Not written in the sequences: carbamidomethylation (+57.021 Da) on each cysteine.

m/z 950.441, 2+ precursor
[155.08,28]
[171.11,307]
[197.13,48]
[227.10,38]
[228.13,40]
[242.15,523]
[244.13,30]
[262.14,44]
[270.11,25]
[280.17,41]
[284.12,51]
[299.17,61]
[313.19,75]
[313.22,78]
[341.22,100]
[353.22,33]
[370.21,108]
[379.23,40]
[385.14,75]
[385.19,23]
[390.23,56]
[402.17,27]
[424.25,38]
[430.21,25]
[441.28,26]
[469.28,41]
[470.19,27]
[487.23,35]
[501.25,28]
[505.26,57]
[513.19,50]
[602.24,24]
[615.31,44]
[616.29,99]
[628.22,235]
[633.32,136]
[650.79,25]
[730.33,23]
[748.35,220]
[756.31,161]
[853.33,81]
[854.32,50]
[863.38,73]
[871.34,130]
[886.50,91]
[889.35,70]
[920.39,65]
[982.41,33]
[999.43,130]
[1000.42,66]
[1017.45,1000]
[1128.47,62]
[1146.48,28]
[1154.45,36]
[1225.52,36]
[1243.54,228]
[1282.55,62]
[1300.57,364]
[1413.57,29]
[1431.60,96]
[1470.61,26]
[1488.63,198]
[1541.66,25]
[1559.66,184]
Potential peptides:
* AVAVAGMGPEPGDDQDKDK: 0.99
Theoretical neutral mass: 1898.8680 Da
Matched intensity: 80%
Source protein: Cytosol aminopeptidase domain-containing protein (g.27273, A0A1B6GLC1)
Order not fixed by the main ion series: A1-V2, P9-E10, D18-K19
Fragment matches: 155.08 int. GP, 171.11 b2, 227.10 int. PE, 228.13 int. VAG, 242.15 b3, 244.13 y2-H2O, 262.14 y2, 270.11 int. PGD, 284.12 int. GPE, 299.17 int. AVAG, 313.22 a4, 341.22 b4, 385.14 int. PGDD, 390.23 y3, 441.28 a6, 469.28 b6, 505.26 y4, 513.19 int. PGDDQ, 615.31 y5-H2O, 616.29 y5-NH3, 628.22 int. PGDDQD, 633.32 y5, 650.79 y12++, 730.33 y6-H2O, 748.35 y6, 863.38 y7, 920.39 y8, 999.43 y9-H2O, 1000.42 y9-NH3, 1017.45 y9, 1128.47 y10-H2O, 1225.52 y11-H2O, 1243.54 y11, 1282.55 y12-H2O, 1300.57 y12, 1431.60 y13, 1470.61 y14-H2O, 1488.63 y14, 1541.66 y15-H2O, 1559.66 y15

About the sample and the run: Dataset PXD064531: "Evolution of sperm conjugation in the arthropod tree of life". Sample conditions: organism: Cuerna striata; material: spermatostyles (pooled from several males); extract: SDS-PAGE gel slice, in-gel tryptic digest; fraction: gel slice 2. Cleavage enzyme: trypsin. Measured on Orbitrap Fusion Lumos.